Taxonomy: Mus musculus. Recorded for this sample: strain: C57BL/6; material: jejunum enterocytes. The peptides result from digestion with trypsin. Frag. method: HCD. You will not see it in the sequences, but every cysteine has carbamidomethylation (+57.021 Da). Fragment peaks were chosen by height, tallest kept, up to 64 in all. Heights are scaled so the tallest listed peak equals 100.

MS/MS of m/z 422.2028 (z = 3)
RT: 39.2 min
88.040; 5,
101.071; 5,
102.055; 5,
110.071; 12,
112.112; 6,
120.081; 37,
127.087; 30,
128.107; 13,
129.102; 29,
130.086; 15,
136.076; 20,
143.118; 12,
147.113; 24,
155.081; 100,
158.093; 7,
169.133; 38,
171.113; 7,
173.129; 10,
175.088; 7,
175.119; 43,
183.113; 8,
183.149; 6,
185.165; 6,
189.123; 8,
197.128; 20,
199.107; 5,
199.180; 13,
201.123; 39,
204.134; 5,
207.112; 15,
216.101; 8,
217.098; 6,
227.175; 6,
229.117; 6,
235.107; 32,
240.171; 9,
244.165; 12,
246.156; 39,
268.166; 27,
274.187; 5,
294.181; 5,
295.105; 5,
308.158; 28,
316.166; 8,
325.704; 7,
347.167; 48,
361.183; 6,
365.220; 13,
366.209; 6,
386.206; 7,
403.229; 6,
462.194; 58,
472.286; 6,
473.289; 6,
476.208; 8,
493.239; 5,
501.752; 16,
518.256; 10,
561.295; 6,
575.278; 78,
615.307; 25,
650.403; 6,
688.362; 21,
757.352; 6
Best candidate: DFQRELDDAR
Probability: 0.99
Chemical formula: C52H81N17O20; Intensity explained: 19%; Bonds covered: 5 of 9; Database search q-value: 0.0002; Source protein: Myosin-11 (Myh11, O08638); Order not shown by the fragments: D1-F2, Q3-L6
Ions assigned: 88.040 a1; 101.071 Q immonium; 102.055 E immonium; 120.081 F immonium; 158.093 y1-17; 175.119 y1; 235.107 a2; 246.156 y2; 361.183 y3; 476.208 y4; 493.239 y8-17^2; 501.752 y8^2